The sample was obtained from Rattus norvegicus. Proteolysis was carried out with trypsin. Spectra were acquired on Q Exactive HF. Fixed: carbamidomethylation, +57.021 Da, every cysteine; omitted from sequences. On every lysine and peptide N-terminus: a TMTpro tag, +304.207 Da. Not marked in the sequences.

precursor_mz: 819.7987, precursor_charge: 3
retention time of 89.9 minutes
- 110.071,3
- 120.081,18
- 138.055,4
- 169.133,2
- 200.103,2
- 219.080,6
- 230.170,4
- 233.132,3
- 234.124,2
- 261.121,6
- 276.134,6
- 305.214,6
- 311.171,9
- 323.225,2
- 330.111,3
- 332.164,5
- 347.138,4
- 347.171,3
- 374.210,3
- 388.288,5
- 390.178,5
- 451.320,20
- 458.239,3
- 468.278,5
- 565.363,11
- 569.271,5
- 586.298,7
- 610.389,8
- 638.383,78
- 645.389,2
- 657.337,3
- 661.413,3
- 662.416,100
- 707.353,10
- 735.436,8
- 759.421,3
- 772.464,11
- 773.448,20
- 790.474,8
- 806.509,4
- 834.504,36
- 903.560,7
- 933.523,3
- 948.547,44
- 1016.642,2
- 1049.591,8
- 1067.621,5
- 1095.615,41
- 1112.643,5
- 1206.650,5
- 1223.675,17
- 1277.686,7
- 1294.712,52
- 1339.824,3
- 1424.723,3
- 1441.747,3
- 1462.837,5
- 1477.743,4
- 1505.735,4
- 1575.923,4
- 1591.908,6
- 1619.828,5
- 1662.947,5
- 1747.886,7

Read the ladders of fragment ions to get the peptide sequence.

Precursor at m/z 819.7987 and 3+, hence neutral mass 2456.374 Da.

y series, C-terminal end first, starting from the mass of water plus a proton (19.018):
y1 451.320: +432.302 = K(+304.21)
y2 565.363: +114.043 = N
y3 662.416: +97.053 = P
y4 790.474: +128.058 = Q
y5 903.560: +113.086 = L/I
y6 1016.642: +113.082 = L/I
Spacing between the final y ion and MH+: 1440.74 = a gap, left open

Beginning at a proton (1.007), read the b ions from the N-terminus:
b1 468.278: +467.271 = Y with the terminal +304.21
b3 638.383: +170.105 = a gap (could be A + V, or G + L/I, in either order)
b4 735.436: +97.053 = P
b5 834.504: +99.068 = V
b6 948.547: +114.043 = N
b7 1095.615: +147.068 = F
b8 1223.675: +128.060 = Q
b9 1294.712: +71.037 = A
b10 1441.747: +147.035 = M(+15.99)

That gives Y(170.105 Da)PVNFQAM(+15.99)LLQPNK; these steps do not settle the rest. Read L as L or I.

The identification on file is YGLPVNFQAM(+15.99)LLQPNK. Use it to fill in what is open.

Gap 170.105 -> GL (170.106)
The whole peptide comes to 2456.375 Da, against 2456.374 measured.

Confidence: 99%
Labelled peaks: F immonium = 120.081; internal-QA = 200.103; internal-AM(+15.99) = 219.080; internal-FQ = 276.134; tag ion = 305.214; internal-PVN = 311.171; internal-AM(+15.99)L = 332.164; internal-QAM(+15.99) = 347.138; internal-FQA = 347.171; internal-M(+15.99)LL = 374.210; internal-NFQ = 390.178; y1 = 451.320; internal-PVNF = 458.239; b1 = 468.278; y2 = 565.363; internal-PVNFQ = 586.298; a3 = 610.389; b3 = 638.383; y3-NH3 = 645.389; internal-PVNFQA = 657.337; y3 = 662.416; b4 = 735.436; y4-H2O = 772.464; y4-NH3 = 773.448; y4 = 790.474; a5 = 806.509; b5 = 834.504; y5 = 903.560; b6 = 948.547; y6 = 1016.642; a7 = 1067.621; b7 = 1095.615; b8-NH3 = 1206.650; b8 = 1223.675; b9-NH3 = 1277.686; b9 = 1294.712; b10-NH3 = 1424.723; b10 = 1441.747